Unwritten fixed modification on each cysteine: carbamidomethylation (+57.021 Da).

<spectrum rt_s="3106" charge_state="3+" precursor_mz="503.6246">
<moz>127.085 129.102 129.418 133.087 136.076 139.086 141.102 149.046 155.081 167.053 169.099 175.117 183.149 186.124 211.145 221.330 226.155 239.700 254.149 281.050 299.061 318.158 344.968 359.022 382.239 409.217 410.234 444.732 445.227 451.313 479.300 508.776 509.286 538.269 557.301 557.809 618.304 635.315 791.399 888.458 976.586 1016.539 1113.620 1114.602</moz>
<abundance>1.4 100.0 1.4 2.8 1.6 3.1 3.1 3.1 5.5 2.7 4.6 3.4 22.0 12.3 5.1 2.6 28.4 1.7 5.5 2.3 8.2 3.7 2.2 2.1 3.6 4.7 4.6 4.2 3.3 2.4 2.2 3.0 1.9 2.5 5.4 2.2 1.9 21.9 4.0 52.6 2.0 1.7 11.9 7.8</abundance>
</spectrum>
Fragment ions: 133.087 b3-H2O++, 169.099 b2-NH3+, 175.117 y1+, 186.124 b2+, 254.149 int. PGV, 318.158 y5++, 382.239 int. KPGV, 409.217 y3+, 444.732 y8++, 508.776 y9++, 538.269 y4+, 557.301 y10++, 635.315 y5+, 791.399 y7+, 888.458 y8+, 1016.539 y9+, 1113.620 y10+
Matches:
#1 GKPIPKPGVPESFR	very high, 99%
Chemical formula: C70H113N19O18; Theoretical neutral mass: 1507.8511 Da; Bonds covered: 9 of 13; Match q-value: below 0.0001; Neutral mass: 1507.852 Da; Residues whose order the peaks leave open: G1-K2, P3-I4, G8-V9, S12-F13

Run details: Organisms in this study: Streptococcus pneumoniae TIGR4 and Streptococcus pneumoniae D39. Protease used: trypsin. MS instrument: Q Exactive HF.